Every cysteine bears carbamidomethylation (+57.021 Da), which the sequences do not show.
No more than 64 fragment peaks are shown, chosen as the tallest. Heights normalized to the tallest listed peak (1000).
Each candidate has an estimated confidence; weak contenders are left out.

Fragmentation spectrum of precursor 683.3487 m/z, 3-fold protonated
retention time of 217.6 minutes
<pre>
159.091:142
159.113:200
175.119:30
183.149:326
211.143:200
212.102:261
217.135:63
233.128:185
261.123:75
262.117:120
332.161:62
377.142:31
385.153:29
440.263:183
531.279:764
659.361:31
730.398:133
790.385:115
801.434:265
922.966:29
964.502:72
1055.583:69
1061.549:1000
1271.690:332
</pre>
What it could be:
#1 FNDTWLPIPYAAALHYR (confidence 0.99)
Mods: none
Formula: C99H138N24O24
Calculated mass: 2047.0316 Da
Precursor mass error: -3.6 ppm
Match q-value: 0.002
Protein: Metal ABC transporter ATPase (PP_4933, Q88D94)
Neutral mass: 2047.024 Da
Order not fixed by the main ion series: F1-N2, T4-L6, P7-I8, A13-Y16
Peak identities:
y_9+: 1061.549
y_9++: 531.279
y_11+: 1271.690
internal-LP-CO: 183.149
y_7+: 801.434
internal-LP: 211.143
internal-PY-CO: 233.128
immonium W: 159.091
y_6+: 730.398
b_2+: 262.117
internal-PY: 261.123
y_8+: 964.502
internal-PYA: 332.161
b_3+: 377.142
y_5+: 659.361
y_1+: 175.119

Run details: Sample: Pseudomonas putida KT2440. Experimental condition: strain: PaW85 (KT2440 isogenic); material: whole cells; genotype: rluA deletion; medium: M9 glucose + casamino acids; time: mid-log phase. Digestion was done with trypsin. Analysis was carried out on LTQ Orbitrap XL.